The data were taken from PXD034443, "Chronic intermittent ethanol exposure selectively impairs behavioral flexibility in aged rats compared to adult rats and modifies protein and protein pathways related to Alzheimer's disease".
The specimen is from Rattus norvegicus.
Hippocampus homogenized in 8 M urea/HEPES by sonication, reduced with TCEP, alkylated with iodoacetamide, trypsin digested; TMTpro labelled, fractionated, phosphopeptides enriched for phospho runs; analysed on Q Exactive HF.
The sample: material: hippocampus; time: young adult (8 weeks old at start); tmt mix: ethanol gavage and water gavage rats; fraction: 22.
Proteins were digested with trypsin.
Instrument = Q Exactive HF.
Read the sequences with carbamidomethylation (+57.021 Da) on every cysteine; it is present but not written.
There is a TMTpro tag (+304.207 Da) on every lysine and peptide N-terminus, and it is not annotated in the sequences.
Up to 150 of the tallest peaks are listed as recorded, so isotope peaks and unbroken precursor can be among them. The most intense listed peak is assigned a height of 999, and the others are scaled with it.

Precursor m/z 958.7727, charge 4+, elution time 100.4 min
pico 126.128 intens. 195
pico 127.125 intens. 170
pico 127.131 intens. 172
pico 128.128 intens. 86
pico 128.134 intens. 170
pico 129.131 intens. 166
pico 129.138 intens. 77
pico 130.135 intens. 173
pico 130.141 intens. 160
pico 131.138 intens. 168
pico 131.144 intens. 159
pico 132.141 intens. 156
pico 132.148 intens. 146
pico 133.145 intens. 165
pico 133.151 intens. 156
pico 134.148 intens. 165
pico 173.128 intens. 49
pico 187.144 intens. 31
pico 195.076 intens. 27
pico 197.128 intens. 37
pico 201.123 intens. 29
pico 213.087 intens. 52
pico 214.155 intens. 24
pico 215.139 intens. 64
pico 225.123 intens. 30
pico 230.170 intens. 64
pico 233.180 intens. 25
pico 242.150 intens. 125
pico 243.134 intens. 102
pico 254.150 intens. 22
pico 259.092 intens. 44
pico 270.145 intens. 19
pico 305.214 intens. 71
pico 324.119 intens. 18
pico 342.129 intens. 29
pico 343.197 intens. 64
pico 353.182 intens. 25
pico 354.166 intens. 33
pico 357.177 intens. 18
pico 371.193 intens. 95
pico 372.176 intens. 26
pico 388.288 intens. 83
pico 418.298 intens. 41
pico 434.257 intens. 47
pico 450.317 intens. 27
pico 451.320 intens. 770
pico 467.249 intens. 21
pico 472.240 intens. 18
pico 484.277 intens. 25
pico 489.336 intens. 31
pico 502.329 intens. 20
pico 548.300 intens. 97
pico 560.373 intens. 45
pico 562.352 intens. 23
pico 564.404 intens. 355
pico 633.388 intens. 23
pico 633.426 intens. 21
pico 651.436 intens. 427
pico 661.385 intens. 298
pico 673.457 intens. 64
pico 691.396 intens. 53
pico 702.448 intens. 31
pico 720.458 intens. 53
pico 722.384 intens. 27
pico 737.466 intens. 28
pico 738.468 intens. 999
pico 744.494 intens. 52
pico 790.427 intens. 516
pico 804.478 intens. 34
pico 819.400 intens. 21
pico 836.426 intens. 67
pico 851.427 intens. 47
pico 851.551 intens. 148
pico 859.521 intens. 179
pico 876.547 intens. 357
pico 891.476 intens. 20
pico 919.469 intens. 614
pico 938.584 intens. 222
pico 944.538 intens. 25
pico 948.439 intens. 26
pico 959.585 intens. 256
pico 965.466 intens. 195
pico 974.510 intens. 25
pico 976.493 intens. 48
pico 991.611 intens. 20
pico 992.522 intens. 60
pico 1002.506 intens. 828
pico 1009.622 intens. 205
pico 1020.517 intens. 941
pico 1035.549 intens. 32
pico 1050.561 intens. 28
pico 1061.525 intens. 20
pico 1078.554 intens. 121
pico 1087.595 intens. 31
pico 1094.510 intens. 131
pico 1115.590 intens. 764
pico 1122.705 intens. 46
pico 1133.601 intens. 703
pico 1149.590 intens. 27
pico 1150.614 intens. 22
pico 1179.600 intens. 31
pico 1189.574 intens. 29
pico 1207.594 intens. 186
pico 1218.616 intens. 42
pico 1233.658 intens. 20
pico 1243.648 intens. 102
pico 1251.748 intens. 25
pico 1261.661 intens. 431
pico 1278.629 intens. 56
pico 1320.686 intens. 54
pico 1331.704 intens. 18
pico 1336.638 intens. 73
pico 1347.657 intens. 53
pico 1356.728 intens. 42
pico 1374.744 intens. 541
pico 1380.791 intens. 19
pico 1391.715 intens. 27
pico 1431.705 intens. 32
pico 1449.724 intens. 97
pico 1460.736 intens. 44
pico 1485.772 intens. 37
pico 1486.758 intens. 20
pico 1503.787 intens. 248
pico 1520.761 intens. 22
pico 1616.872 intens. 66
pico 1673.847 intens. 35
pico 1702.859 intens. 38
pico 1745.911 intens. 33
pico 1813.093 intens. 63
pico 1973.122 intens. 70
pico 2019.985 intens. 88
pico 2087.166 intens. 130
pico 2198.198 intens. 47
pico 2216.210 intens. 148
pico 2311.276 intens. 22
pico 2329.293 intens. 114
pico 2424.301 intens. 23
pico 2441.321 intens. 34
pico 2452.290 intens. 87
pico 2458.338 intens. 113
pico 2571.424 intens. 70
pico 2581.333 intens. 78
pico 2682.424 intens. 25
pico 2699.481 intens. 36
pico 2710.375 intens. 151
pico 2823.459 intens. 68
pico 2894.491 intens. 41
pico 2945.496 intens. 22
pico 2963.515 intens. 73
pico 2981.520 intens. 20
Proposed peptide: ENLEETLQLEIENCKEEIASISSLK (very strong)
Elemental formula: C147[13C]21H282N34[15N]6O57S
Monoisotopic mass: 3831.0645 Da
Share of listed intensity explained: 83%
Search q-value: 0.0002
From protein: Rab GTPase-binding effector protein 1 (Rabep1, O35550)
Observed mass: 3831.062 Da
Order not fixed by the main ion series: none
Fragment ions: [(451.320, "y1"), (564.404, "y2"), (651.436, "y3"), (738.468, "y4"), (851.551, "y5"), (938.584, "y6"), (1009.622, "y7"), (1122.705, "y8"), (1251.748, "y9"), (1380.791, "y10"), (1813.093, "y11"), (1973.122, "y12"), (2087.166, "y13"), (2216.210, "y14"), (2329.293, "y15"), (2458.338, "y16"), (2571.424, "y17"), (2699.481, "y18"), (434.257, "b1"), (548.300, "b2"), (661.385, "b3"), (790.427, "b4"), (919.469, "b5"), (1020.517, "b6"), (1133.601, "b7"), (1261.661, "b8"), (1374.744, "b9"), (1503.787, "b10"), (1616.872, "b11"), (1745.911, "b12"), (2019.985, "b14"), (2452.290, "b15"), (2581.333, "b16"), (2710.375, "b17"), (2823.459, "b18"), (2894.491, "b19"), (2981.520, "b20"), (633.426, "y3-H2O"), (720.458, "y4-H2O"), (991.611, "y7-H2O"), (2198.198, "y14-H2O"), (2311.276, "y15-H2O"), (2441.321, "y16-NH3"), (1002.506, "b6-H2O"), (1115.590, "b7-H2O"), (1243.648, "b8-H2O"), (1356.728, "b9-H2O"), (1485.772, "b10-H2O"), (2963.515, "b20-H2O"), (633.388, "a3"), (891.476, "a5"), (992.522, "a6"), (1233.658, "a8"), (2424.301, "a15"), (173.128, "internal SI-CO"), (187.144, "internal TL-CO"), (197.128, "internal TL-H2O"), (201.123, "internal SI"), (214.155, "internal LQ-CO"), (215.139, "internal TL"), (225.123, "internal LE-H2O"), (242.150, "internal LQ"), (243.134, "internal LE"), (259.092, "internal EE"), (343.197, "internal TLQ"), (353.182, "internal QLE-H2O"), (354.166, "internal LEE-H2O"), (357.177, "internal NLE"), (371.193, "internal QLE"), (372.176, "internal LEE"), (472.240, "internal ETLQ"), (484.277, "internal LQLE"), (562.352, "internal KE"), (691.396, "internal KEE"), (722.384, "internal CKE"), (804.478, "internal KEEI"), (836.426, "internal ENCK"), (851.427, "internal CKEE"), (305.214, "cleaved tag"), (126.128, "reporter ion"), (127.125, "reporter ion"), (127.131, "reporter ion"), (128.128, "reporter ion"), (128.134, "reporter ion"), (129.131, "reporter ion"), (129.138, "reporter ion"), (130.135, "reporter ion"), (130.141, "reporter ion"), (131.138, "reporter ion"), (131.144, "reporter ion"), (132.141, "reporter ion"), (132.148, "reporter ion"), (133.145, "reporter ion"), (133.151, "reporter ion"), (134.148, "reporter ion")]